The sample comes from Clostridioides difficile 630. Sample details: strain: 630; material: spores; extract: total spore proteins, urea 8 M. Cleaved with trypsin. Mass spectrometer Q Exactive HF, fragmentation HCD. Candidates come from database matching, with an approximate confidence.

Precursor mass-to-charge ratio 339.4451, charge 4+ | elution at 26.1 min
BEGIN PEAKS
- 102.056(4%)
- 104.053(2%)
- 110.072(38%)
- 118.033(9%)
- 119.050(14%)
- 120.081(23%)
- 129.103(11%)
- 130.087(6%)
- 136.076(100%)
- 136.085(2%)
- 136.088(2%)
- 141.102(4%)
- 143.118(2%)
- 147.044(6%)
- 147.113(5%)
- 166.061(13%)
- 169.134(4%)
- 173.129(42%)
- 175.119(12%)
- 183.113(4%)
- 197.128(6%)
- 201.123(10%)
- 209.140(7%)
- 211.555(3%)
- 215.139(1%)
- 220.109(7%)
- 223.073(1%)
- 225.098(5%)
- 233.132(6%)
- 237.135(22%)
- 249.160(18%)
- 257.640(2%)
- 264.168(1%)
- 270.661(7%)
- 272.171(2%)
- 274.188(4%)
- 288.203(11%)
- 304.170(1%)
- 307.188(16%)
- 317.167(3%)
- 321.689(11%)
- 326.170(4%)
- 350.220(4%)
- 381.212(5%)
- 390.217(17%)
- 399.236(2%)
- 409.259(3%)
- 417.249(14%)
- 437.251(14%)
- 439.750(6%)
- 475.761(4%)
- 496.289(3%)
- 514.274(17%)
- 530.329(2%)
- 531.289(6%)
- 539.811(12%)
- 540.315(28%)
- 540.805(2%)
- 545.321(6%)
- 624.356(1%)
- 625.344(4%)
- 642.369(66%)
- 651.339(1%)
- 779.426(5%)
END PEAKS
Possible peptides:
#1 YISLVHPQNRK, probability 0.99
Error: -0.3 ppm | Bonds covered: 8 of 10 | Organism: Clostridioides difficile | Stretches of unproven order: Y1-I2, N9-R10
Fragment assignments:
ion	m/z
imm(H)	110.072
y1-H2O	129.103
y1-NH3	130.087
imm(Y)	136.076
y1	147.113
int. IS-CO	173.129
int. IS-H2O	183.113
int. IS	201.123
int. VH-CO	209.140
int. VH	237.135
a2	249.160
y5^2	321.689
int. LVH	350.220
y6^2	390.217
y3	417.249
int. SLVH	437.251
y7^2	439.750
y8^2	496.289
y9-NH3^2	531.289
y9^2	539.811
y4	545.321
y5-NH3	625.344
y5	642.369
y6	779.426